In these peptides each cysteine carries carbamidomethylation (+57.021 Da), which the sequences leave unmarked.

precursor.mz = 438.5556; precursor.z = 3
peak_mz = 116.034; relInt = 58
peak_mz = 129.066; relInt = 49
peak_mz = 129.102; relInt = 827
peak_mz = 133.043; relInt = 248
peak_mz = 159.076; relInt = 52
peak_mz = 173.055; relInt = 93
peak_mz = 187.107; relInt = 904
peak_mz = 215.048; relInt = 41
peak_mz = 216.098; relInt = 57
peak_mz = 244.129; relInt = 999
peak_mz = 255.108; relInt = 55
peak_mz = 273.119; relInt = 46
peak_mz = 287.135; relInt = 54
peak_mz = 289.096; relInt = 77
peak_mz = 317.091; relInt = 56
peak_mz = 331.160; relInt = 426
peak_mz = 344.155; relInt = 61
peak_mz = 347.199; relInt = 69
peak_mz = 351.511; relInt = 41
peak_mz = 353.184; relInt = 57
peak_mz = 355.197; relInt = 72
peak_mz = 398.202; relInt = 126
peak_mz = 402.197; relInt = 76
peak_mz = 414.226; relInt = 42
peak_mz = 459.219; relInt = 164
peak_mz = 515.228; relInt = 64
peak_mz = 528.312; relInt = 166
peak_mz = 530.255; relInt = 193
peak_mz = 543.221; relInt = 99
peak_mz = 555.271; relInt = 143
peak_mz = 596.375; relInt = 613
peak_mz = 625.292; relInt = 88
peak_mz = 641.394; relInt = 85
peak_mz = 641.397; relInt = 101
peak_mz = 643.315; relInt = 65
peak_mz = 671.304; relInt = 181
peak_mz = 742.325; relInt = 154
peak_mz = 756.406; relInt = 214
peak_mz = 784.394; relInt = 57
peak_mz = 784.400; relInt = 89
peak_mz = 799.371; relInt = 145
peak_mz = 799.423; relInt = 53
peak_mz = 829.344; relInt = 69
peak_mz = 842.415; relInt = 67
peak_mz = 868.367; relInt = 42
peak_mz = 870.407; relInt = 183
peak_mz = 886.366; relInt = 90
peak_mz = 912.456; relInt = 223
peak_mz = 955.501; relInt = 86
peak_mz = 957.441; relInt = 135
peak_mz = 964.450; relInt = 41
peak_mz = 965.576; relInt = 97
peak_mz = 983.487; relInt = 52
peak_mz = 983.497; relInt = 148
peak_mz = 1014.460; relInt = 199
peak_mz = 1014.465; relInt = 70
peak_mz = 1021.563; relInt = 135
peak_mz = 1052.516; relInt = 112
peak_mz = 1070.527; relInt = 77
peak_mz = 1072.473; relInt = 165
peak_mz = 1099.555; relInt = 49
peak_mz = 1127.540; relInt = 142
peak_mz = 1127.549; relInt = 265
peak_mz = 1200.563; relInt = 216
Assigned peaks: none
Peptide matches: unassigned
Precursor neutral mass: 1312.645 Da

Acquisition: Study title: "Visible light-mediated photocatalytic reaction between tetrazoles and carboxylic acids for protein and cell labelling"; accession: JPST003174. The protease here was trypsin. Ion dissociation was performed by HCD.